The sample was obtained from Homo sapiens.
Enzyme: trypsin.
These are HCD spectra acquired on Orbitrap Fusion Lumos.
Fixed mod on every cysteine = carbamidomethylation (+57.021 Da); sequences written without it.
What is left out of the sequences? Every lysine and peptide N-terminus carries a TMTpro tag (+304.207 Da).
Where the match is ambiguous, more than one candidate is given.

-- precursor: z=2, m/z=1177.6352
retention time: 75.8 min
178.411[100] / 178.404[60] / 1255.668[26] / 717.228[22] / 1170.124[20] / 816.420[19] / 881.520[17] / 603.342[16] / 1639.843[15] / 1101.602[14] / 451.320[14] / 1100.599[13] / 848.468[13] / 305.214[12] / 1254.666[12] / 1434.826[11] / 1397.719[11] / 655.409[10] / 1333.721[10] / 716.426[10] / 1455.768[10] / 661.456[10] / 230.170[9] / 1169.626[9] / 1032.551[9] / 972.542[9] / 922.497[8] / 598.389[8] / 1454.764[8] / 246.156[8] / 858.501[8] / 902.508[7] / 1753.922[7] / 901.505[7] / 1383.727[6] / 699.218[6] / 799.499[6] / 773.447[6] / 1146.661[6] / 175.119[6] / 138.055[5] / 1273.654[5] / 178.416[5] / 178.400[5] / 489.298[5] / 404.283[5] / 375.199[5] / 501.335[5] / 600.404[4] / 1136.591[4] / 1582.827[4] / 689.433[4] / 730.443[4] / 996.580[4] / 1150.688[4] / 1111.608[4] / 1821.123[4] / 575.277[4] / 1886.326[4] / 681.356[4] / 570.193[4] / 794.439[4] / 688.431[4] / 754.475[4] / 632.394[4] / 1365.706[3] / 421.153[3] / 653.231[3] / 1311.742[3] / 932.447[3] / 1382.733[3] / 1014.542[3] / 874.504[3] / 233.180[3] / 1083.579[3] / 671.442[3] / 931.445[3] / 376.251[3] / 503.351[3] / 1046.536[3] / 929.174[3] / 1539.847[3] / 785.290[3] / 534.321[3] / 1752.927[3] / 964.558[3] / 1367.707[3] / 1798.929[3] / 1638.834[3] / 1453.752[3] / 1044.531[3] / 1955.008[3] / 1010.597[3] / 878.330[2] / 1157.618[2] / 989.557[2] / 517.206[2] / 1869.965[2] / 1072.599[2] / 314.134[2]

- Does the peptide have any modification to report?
  Modifications to report: none.

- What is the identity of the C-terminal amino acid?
  Arginine (R).

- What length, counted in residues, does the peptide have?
  Number of residues: 19.

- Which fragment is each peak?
  * 175.119 = y1
* 246.156 = y2
* 305.214 = cleaved tag
* 375.199 = y3
* 489.298 = b2
* 575.277 = y5
* 603.342 = b3
* 688.431 = a4
* 716.426 = b4
* 773.447 = b5
* 816.420 = y7
* 901.505 = b6
* 902.508 = b6 M+1
* 931.445 = y8
* 932.447 = y8 M+1
* 972.542 = b7
* 1044.531 = y9
* 1072.599 = a8
* 1083.579 = b8-NH3
* 1100.599 = b8
* 1101.602 = b8 M+1
* 1157.618 = y10
* 1254.666 = y11
* 1365.706 = y12-NH3
* 1382.733 = y12
* 1453.752 = y13
* 1638.834 = y15

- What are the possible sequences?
  - PSNIGQAQPIIDQLAEEAR, 99%

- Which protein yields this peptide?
  Poly(U)-binding-splicing factor PUF60 (PUF60, Q9UHX1), residues 205 to 223.